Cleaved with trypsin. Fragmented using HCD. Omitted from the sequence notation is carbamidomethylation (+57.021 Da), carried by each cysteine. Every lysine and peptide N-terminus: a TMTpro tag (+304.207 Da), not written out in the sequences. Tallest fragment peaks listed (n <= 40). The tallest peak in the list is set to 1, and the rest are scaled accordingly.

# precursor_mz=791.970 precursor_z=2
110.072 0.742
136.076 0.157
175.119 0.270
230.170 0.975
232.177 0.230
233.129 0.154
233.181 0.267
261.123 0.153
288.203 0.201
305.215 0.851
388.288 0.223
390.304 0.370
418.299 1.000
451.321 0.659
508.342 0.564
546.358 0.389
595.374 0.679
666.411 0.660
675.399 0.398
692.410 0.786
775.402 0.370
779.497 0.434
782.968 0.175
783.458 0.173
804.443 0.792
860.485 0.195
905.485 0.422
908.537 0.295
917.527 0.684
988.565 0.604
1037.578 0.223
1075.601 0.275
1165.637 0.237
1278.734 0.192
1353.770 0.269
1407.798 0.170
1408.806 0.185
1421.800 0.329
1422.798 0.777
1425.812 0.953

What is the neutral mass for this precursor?
That works out to 1581.925 Da: (m/z − 1.00728) × 2.

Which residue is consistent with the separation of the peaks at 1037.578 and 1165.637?
The spacing comes out at 128.059. That corresponds to glutamine (Q), residue mass 128.059.

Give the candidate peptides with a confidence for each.
LQEELASGK
Confidence: secure, 99%
Other possibilities: nothing close

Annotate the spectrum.
305.215 whole tag
390.304 a1
418.299 b1
451.321 y1
508.342 y2
546.358 b2
595.374 y3
666.411 y4
675.399 b3
779.497 y5
782.968 precursor-H2O^2
783.458 precursor-NH3^2
804.443 b4
908.537 y6
917.527 b5
988.565 b6
1037.578 y7
1075.601 b7
1165.637 y8

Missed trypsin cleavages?
Missed cleavages: none.